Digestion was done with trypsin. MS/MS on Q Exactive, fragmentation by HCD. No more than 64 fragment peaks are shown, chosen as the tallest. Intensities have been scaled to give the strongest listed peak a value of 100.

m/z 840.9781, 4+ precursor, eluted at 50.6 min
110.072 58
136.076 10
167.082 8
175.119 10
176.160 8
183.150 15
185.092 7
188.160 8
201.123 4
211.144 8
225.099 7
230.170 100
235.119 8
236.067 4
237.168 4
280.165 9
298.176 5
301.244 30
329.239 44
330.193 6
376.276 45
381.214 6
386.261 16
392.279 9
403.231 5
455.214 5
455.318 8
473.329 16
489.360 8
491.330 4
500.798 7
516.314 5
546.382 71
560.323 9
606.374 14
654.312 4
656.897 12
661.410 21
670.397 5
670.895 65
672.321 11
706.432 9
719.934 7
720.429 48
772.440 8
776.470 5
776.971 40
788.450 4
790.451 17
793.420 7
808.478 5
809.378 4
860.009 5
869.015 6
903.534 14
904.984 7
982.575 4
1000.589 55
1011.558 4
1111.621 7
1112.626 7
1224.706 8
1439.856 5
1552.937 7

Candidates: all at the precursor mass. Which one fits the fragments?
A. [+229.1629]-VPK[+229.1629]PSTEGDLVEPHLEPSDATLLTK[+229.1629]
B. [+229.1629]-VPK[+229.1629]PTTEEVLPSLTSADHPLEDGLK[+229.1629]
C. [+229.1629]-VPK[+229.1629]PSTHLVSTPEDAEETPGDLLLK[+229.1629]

(B)
Matched b and y ion counts: 4 for A, 21 for B and 5 for C.

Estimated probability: 0.99
Annotated peaks: 230.170: whole tag; 546.382: y3; 670.895: b8 2+; 110.072: H immonium; 1000.589: y7; 720.429: b9 2+; 376.276: y1; 329.239: b1; 776.971: b10 2+; 301.244: a1; 661.410: y4; 790.451: y5; 183.150: internal LP-CO; 606.374: b7 2+; 903.534: y6; 280.165: internal LPS-H2O; 392.279: b3 2+; 560.323: y8-H2O 2+; 489.360: y2; 455.318: internal PK[+229.1629]; 235.119: internal HP; 211.144: internal LP; 167.082: internal PS-H2O; 772.440: y5-H2O; 1112.626: b17 2+; 185.092: internal PS; 904.984: y15 2+; 500.798: y7 2+; 1552.937: b10; 869.015: b12 2+; 455.214: internal PLED; 860.009: b12-H2O 2+; 1439.856: b9; 298.176: internal LPS; 982.575: y7-H2O; 491.330: b5 2+; 201.123: internal SL; 1011.558: y24 3+